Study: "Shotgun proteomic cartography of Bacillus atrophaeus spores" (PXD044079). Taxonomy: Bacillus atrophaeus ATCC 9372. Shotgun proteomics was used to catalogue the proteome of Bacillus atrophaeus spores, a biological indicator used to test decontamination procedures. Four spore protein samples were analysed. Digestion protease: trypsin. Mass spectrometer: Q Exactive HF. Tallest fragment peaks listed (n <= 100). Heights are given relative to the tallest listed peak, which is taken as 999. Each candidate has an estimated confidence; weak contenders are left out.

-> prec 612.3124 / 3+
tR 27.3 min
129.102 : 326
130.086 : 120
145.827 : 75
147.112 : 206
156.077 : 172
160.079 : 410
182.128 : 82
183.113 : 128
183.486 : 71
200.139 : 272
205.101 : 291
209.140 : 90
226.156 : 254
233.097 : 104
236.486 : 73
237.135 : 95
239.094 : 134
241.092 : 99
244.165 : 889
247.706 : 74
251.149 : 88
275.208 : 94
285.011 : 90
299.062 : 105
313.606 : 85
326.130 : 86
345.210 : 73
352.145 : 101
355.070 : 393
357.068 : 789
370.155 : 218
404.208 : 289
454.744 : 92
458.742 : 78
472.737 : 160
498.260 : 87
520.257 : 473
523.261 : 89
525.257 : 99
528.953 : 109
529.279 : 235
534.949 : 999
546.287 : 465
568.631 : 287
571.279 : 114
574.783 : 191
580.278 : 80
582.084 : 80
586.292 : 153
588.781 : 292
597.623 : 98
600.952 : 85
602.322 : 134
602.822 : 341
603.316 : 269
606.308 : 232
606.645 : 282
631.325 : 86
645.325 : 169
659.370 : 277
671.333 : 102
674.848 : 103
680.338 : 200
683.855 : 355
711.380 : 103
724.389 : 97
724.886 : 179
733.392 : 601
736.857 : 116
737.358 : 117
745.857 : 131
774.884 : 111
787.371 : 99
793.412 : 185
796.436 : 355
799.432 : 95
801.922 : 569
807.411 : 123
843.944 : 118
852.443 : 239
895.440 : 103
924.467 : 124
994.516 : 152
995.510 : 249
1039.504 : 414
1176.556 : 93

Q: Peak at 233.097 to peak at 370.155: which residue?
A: The residue matching the gap of 137.058 is histidine (H), residue mass 137.059.

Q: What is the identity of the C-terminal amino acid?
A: Residue: lysine (K).

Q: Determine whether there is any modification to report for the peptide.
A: No, none to report.

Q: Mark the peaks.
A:
- y1, 147.11
- y2, 244.17
- y3, 345.21
- y5, 546.29
- y6, 659.37
- y7, 796.44
- y12²⁺, 683.86
- y13²⁺, 733.39
- y14²⁺, 801.92
- y14³⁺, 534.95
- y15²⁺, 852.44
- y15³⁺, 568.63
- b2, 233.10
- b3, 370.16
- b8, 924.47
- b9, 1039.50
- b9²⁺, 520.26
- b10, 1176.56
- b10²⁺, 588.78
- b11²⁺, 645.33
- b13²⁺, 745.86
- y1-H2O, 129.10
- y1-NH3, 130.09
- y2-H2O, 226.16
- y12-H2O²⁺, 674.85
- y13-H2O²⁺, 724.39
- y13-NH3²⁺, 724.89
- y14-NH3²⁺, 793.41
- b3-H2O, 352.15
- b13-H2O²⁺, 736.86
- b13-NH3²⁺, 737.36
- b14-H2O²⁺, 787.37
- a2, 205.10
- precursor-H2O³⁺, 606.31
- precursor-NH3³⁺, 606.65
- int HV-CO, 209.14
- int HV, 237.14
- int HI, 251.15

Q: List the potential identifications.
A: MTHVLRGEDHISNTPK
Est. probability: 99%
Other possibilities: none close